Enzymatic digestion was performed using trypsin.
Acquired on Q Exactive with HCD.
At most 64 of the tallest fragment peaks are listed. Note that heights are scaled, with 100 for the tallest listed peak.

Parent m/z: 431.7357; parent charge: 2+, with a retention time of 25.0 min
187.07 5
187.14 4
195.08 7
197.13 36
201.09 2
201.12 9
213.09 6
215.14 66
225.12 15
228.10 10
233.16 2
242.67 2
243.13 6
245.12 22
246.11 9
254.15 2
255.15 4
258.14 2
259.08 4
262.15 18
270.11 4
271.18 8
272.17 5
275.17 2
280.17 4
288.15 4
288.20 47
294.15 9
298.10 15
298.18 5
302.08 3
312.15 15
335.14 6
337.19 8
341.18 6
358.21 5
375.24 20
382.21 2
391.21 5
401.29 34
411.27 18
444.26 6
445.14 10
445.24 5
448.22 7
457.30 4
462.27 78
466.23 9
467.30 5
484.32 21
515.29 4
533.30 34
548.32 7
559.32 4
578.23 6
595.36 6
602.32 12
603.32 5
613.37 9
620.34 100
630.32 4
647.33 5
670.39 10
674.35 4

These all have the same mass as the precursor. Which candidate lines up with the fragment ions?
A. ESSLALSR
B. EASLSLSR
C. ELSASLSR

ELSASLSR, choice C.

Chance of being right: 99%
Fragment assignments: 262.15 y2 +SR | 375.24 y3 +L | 462.27 y4 +S | 533.30 y5 +A | 620.34 y6 +S | 243.13 b2 +EL | 245.12 y2-NH3 | 358.21 y3-NH3 | 444.26 y4-H2O | 445.24 y4-NH3 | 515.29 y5-H2O | 602.32 y6-H2O | 225.12 b2-H2O | 312.15 b3-H2O | 215.14 a2 | 201.12 LS internal | 228.10 SAS-H2O internal | 246.11 SAS internal | 288.15 SLS internal